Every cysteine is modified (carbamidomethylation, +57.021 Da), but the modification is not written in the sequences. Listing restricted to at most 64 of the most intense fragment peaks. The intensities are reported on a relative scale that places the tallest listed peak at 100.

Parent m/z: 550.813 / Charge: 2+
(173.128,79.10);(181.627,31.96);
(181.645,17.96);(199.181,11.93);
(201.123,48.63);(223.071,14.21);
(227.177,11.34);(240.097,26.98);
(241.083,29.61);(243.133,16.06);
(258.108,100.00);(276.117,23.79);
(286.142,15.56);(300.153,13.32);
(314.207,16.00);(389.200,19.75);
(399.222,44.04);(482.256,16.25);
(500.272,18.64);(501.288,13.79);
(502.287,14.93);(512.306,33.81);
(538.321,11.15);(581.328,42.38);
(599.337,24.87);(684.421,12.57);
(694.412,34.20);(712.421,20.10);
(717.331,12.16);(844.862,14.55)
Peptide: TVIGEVLLEQ (99%)
Modified residues: none
Bond coverage: 6 of 9
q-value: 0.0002
From protein: Citrate synthase, mitochondrial (CIT1, P00890)
Protein positions: 70-79
Protein's organism: Saccharomyces cerevisiae
Neutral mass: 1099.611 Da
Stretches of unproven order: T1-V2, G4-E5, E9-Q10
What each peak is:
y2-H2O	258.108
a2	173.128
b2	201.123
int VIGE	399.222
b6-H2O	581.328
b7-H2O	694.412
b6	599.337
y2	276.117
b7	712.421
y3	389.200
b5	500.272
b5-H2O	482.256
int LE	243.133
b3	314.207
y4	502.287
int IGE	300.153

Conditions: This one is from Saccharomyces cerevisiae. Conditions of this sample: strain: BY4741; material: isolated vacuoles; genotype: wild type; time: stationary phase. Digestion of the proteins employed trypsin. Fragment spectra were generated by HCD and measured on Orbitrap Eclipse.